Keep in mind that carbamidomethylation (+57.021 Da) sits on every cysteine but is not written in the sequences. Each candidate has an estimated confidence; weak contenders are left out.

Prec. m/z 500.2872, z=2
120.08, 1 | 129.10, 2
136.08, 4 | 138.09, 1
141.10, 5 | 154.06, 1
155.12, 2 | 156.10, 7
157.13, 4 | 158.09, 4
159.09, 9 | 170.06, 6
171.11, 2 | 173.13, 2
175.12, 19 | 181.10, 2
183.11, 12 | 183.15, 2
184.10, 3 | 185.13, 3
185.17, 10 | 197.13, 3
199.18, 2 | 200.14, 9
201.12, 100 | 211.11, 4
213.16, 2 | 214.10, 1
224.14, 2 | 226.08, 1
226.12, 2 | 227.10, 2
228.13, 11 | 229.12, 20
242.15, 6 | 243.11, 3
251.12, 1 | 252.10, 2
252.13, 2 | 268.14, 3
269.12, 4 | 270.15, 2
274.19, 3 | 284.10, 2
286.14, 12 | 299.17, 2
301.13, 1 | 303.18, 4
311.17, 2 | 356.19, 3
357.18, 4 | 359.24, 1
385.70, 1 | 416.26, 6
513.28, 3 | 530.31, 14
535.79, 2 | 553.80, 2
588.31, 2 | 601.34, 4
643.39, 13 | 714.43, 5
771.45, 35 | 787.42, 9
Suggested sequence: DLGAINIQR
Match confidence: 50%
Not ruled out: DLGALNIQR (50%)
The I/L forms fit the peaks equally well.
Precursor neutral mass: 998.560 Da
Peak annotations for the leading candidate: 157.13 -> int(AI-CO) | 158.09 -> y1-NH3 | 171.11 -> int(LG) | 175.12 -> y1 | 185.13 -> int(AI) | 200.14 -> int(IN-CO) | 201.12 -> a2 | 211.11 -> b2-H2O | 228.13 -> int(IN) | 229.12 -> b2 | 242.15 -> int(IQ) | 286.14 -> b3 | 299.17 -> int(AIN) | 303.18 -> y2 | 356.19 -> int(NIQ) | 357.18 -> b4 | 416.26 -> y3 | 513.28 -> y4-NH3 | 530.31 -> y4 | 643.39 -> y5 | 714.43 -> y6 | 771.45 -> y7

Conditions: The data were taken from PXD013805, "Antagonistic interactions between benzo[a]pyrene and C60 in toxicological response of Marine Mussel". The sample derives from Mytilus galloprovincialis. Sample conditions: material: digestive gland. The enzyme used for digestion was trypsin. The spectra were recorded on LTQ Orbitrap Velos.